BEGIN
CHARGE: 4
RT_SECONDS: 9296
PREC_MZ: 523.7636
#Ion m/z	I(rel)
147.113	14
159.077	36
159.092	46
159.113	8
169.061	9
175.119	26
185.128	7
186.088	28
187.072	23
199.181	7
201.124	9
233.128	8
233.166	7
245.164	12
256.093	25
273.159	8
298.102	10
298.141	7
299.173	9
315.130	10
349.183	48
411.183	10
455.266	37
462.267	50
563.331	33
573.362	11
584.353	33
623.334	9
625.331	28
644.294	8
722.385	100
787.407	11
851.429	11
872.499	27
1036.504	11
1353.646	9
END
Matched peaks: y1 at 175.119; y3 at 349.183; y4 at 462.267; y5 at 625.331; y6 at 722.385; y7 at 851.429; y9 at 1036.504; b2 at 187.072; b7 at 644.294; y11-NH3++ at 623.334; b2-H2O at 169.061; b3-H2O at 256.093; b13-NH3 at 1353.646; a2 at 159.077; int(GQ) at 186.088; int(LS) at 201.124; int(LGQ) at 299.173; int(GQE) at 315.130; immonium W at 159.092
Potential peptides: {"DASVAEAWLLGQEPYLSSR": "99%"}
Mods: none | Calculated monoisotopic mass: 2091.0273 Da | Intensity explained: 66% | Backbone bonds with an ion: 9 of 18 | Source protein: Spectrin beta chain, non-erythrocytic 1 (Sptbn1, Q62261) | Protein positions: 2025-2043 | Neutral mass: 2091.025 Da | Stretches of unproven order: D1-A2, S3-A7, W8-L10, G11-Q12

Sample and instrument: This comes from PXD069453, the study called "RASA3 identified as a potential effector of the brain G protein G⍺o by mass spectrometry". Material from Mus musculus was analysed. For digestion, trypsin was used. Analysis was carried out on Q Exactive Plus.